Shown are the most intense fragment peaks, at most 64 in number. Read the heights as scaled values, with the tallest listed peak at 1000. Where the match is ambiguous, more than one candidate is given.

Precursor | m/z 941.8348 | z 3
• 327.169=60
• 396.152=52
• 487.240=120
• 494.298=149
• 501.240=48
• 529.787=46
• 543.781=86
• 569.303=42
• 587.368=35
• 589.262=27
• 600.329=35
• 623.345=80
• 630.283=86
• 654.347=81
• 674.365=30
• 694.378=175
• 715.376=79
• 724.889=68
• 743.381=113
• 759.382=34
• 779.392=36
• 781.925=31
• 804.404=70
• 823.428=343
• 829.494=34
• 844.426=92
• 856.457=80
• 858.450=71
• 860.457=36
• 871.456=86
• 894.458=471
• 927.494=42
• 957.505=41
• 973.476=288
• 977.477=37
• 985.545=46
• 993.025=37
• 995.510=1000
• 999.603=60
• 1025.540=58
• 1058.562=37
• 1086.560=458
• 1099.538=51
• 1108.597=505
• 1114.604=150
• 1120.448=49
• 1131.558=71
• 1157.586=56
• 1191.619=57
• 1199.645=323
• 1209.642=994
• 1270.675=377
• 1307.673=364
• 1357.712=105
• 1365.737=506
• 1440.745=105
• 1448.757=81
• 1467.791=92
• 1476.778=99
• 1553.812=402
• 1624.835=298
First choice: TNKPQFQEIIASTK(fo)TLTAEAESFLK (0.90)
Molecular formula: C126H203N31O42
Calculated monoisotopic mass: 2822.4702 Da
Precursor error: +4.4 ppm
Explained intensity: 78%
Source protein: ATP synthase subunit alpha, chloroplastic (atpA, P56757)
Measured neutral mass: 2822.483 Da
Ions assigned:
• 327.169=60 "b3-NH3"
• 396.152=52 "?"
• 487.240=120 "b8 2+"
• 494.298=149 "y4"
• 501.240=48 "?"
• 529.787=46 "?"
• 543.781=86 "b9 2+"
• 569.303=42 "b5"
• 587.368=35 "?"
• 589.262=27 "?"
• 600.329=35 "b10 2+"
• 623.345=80 "y5"
• 630.283=86 "?"
• 654.347=81 "?"
• 674.365=30 "y12-H2O 2+"
• 694.378=175 "y6"
• 715.376=79 "?"
• 724.889=68 "y13-H2O 2+"
• 743.381=113 "?"
• 759.382=34 "?"
• 779.392=36 "?"
• 781.925=31 "?"
• 804.404=70 "y15-NH3 2+"
• 823.428=343 "y7"
• 829.494=34 "?"
• 844.426=92 "b7"
• 856.457=80 "?"
• 858.450=71 "b15 2+"
• 860.457=36 "y16-H2O 2+"
• 871.456=86 "?"
• 894.458=471 "y8"
• 927.494=42 "?"
• 957.505=41 "?"
• 973.476=288 "b8"
• 977.477=37 "y9-H2O"
• 985.545=46 "?"
• 993.025=37 "?"
• 995.510=1000 "y9"
• 999.603=60 "?"
• 1025.540=58 "?"
• 1058.562=37 "a9"
• 1086.560=458 "b9"
• 1099.538=51 "?"
• 1108.597=505 "y10"
• 1114.604=150 "?"
• 1120.448=49 "?"
• 1131.558=71 "?"
• 1157.586=56 "?"
• 1191.619=57 "y11-H2O"
• 1199.645=323 "b10"
• 1209.642=994 "y11"
• 1270.675=377 "b11"
• 1307.673=364 "?"
• 1357.712=105 "b12"
• 1365.737=506 "y12"
• 1440.745=105 "b13-H2O"
• 1448.757=81 "y13-H2O"
• 1467.791=92 "?"
• 1476.778=99 "?"
• 1553.812=402 "y14"
• 1624.835=298 "y15"

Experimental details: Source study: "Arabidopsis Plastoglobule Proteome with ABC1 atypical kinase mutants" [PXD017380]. The sample analysed here came from Arabidopsis thaliana. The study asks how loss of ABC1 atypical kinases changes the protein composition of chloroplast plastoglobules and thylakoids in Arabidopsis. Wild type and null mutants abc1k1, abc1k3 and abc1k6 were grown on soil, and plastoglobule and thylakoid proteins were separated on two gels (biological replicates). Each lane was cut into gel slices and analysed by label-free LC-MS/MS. Sample details: strain: Col-0; time: 2.5 weeks growth; medium: soil, 16 hour photoperiod. Protease used: trypsin. Source instrument: Q Exactive.